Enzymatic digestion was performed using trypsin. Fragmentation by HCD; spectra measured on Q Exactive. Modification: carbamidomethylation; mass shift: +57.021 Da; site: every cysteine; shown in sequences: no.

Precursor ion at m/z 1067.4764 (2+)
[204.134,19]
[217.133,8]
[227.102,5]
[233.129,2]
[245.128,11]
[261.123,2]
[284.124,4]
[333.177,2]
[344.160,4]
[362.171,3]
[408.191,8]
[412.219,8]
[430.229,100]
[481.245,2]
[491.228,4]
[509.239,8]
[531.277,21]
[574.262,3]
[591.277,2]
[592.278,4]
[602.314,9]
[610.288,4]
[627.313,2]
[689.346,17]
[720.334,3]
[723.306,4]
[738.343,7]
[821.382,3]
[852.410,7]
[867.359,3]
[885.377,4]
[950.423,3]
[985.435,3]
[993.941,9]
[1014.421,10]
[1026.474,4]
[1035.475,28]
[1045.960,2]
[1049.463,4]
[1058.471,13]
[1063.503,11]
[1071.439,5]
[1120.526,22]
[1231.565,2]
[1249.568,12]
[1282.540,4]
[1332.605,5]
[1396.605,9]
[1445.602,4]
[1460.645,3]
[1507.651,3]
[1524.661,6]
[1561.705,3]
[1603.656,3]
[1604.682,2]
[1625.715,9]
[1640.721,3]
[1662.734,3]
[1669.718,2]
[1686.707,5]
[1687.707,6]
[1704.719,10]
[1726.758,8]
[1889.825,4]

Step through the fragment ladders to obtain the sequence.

The precursor at m/z 1067.4764 with charge 2+ has a neutral mass of 2132.938 Da.

Series: y; read from: C-terminus; start: water plus a proton (19.018):
y2 204.134: +185.116 = a gap, perhaps G + K
y3 333.177: +129.043 = E
y4 430.229: +97.052 = P
y5 531.277: +101.048 = T
y6 602.314: +71.037 = A
y7 689.346: +87.032 = S
y8 852.410: +163.064 = Y
y10 1063.503: +211.093 = a gap, perhaps N + P
y11 1120.526: +57.023 = G
y12 1249.568: +129.042 = E
y13 1396.605: +147.037 = M(+15.99)
y14 1524.661: +128.056 = Q
y15 1625.715: +101.054 = T
y16 1726.758: +101.043 = T
y17 1889.825: +163.067 = Y
From the final y ion to the full peptide (MH+): 244.12 = a gap, perhaps F + P, or L/I + M

b-ion series, N-terminus onward, starting at 1.007 (a proton):
b2 245.128: +244.121 = a gap, perhaps F + P, or L/I + M
b3 408.191: +163.063 = Y
b4 509.239: +101.048 = T
b5 610.288: +101.049 = T
b6 738.343: +128.055 = Q
b7 885.377: +147.034 = M(+15.99)
b8 1014.421: +129.044 = E
b9 1071.439: +57.018 = G
b11 1282.540: +211.101 = a gap, perhaps N + P
b12 1445.602: +163.062 = Y
b? 1704.719: +259.117 = a gap, perhaps C(+57.02) + V, or K + M, or M + Q

These singly charged ions give only part of the sequence: [gap 244.121]YTTQM[Oxidation]EG[gap 211.101]YSATPE[gap 185.116].

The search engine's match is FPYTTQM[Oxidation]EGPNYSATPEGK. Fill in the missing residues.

Gap 244.121 -> FP (244.121)
Gap 211.101 -> PN (211.096)
Gap 185.116 -> GK (185.116)
Whole peptide: calculated 2132.936 Da, measured 2132.938.

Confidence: almost certain, 99%
Annotated peaks: 204.134: y2 | 333.177: y3 | 430.229: y4 | 531.277: y5 | 602.314: y6 | 689.346: y7 | 852.410: y8 | 1063.503: y10 | 1120.526: y11 | 1249.568: y12 | 1396.605: y13 | 1524.661: y14 | 1625.715: y15 | 1726.758: y16 | 1889.825: y17 | 993.941: y18²⁺ | 245.128: b2 | 408.191: b3 | 509.239: b4 | 610.288: b5 | 738.343: b6 | 885.377: b7 | 1014.421: b8 | 1071.439: b9 | 1282.540: b11 | 1445.602: b12 | 1704.719: b15 | 412.219: y4-H2O | 1231.565: y12-H2O | 1332.605: y13-CH4SO | 1561.705: y15-CH4SO | 985.435: y18-NH3²⁺ | 491.228: b4-H2O | 592.278: b5-H2O | 720.334: b6-H2O | 821.382: b7-CH4SO | 950.423: b8-CH4SO | 1640.721: b15-CH4SO | 1686.707: b15-H2O | 1687.707: b15-NH3 | 217.133: a2 | 481.245: a4 | 1035.475: p-CH4SO²⁺ | 1058.471: p-H2O²⁺ | 227.102: internal PE | 233.129: internal PY-CO | 261.123: internal PY | 284.124: internal EGP | 344.160: internal PYT-H2O | 362.171: internal PYT | 591.277: internal PYTTQ